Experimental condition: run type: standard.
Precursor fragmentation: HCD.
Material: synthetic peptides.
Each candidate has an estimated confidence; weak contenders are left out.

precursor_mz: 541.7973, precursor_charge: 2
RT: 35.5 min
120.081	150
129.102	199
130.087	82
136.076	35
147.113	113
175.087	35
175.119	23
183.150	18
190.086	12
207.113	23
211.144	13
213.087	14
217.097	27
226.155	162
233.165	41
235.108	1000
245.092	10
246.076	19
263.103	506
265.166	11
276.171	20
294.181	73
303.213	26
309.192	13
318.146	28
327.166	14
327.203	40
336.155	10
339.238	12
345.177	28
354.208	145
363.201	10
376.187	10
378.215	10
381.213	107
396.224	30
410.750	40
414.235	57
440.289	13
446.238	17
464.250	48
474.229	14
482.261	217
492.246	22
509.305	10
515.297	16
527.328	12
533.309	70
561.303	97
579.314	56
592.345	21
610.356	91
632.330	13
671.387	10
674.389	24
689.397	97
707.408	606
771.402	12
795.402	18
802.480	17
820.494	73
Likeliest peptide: DFLPKTSFK
Conf.: 0.99
PTMs: none; Molecular formula: C52H79N11O14; Precursor neutral mass: 1081.580 Da; Residues the ladder does not order: D1-F2
Fragment annotation: y1 (147.113) | y2 (294.181) | y3 (381.213) | y4 (482.261) | y5 (610.356) | y6 (707.408) | y6^2 (354.208) | y7 (820.494) | y7^2 (410.750) | b2 (263.103) | b3 (376.187) | y1-H2O (129.102) | y1-NH3 (130.087) | y2-H2O (276.171) | y3-H2O (363.201) | y4-H2O (464.250) | y5-H2O (592.345) | y6-H2O (689.397) | y7-H2O (802.480) | b2-H2O (245.092) | b7-H2O (771.402) | a2 (235.108) | int(LP-CO) (183.150) | int(LP) (211.144) | int(PK) (226.155) | int(PKT-H2O) (309.192) | int(TSF-H2O) (318.146) | int(PKT) (327.203) | int(TSF) (336.155) | int(LPK) (339.238) | int(PKTS) (414.235) | int(LPKT) (440.289) | int(PKTSF) (561.303) | imm F (120.081)